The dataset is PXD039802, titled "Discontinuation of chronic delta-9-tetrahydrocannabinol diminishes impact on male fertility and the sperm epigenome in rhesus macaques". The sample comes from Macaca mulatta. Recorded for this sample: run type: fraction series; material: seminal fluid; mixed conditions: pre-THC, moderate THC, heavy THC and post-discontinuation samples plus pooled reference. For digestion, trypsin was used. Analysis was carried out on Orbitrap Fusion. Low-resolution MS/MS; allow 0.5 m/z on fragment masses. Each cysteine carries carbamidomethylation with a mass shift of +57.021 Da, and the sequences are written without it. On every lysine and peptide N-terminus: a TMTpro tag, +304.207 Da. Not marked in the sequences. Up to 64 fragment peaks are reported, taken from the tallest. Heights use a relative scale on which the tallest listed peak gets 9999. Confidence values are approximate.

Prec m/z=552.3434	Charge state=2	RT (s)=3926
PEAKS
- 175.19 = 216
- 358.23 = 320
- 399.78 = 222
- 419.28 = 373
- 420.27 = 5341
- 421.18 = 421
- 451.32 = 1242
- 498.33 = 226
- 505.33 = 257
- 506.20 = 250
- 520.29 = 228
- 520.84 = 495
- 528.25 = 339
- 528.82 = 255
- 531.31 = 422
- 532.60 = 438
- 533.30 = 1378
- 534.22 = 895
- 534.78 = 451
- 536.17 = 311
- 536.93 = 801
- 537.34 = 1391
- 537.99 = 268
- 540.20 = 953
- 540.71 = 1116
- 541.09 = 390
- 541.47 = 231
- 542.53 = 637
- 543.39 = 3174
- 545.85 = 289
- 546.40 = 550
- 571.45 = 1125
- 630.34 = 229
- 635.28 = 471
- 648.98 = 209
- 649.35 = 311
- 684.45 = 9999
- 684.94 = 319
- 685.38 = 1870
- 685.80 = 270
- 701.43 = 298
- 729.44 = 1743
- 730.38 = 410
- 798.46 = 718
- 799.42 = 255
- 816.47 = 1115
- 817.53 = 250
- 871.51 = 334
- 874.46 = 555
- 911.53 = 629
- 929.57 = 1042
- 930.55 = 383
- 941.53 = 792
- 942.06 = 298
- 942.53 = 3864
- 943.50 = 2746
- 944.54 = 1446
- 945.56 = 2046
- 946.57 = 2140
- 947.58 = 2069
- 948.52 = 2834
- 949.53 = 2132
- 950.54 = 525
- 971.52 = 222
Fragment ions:
* 175.19 = y1
* 571.45 = y5
* 684.45 = y6
* 420.27 = b1
* 533.30 = b2
* 630.34 = b3
* 729.44 = b4
* 816.47 = b5
* 929.57 = b6
* 358.23 = y3-NH3
* 798.46 = b5-H2O
* 911.53 = b6-H2O
* 505.33 = a2
* 701.43 = a4
* 543.39 = p-H2O²⁺
* 421.18 = b1+i
* 730.38 = b4+i
* 799.42 = b5-H2O+i
* 817.53 = b5+i
* 930.55 = b6+i
Peptide call: DLPVSLR, 0.99
Mods: only the fixed ones
Molecular formula: C43[13C]7H87N11[15N]2O14
Theoretical neutral mass: 1102.6671 Da
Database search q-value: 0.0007
Measured neutral mass: 1102.672 Da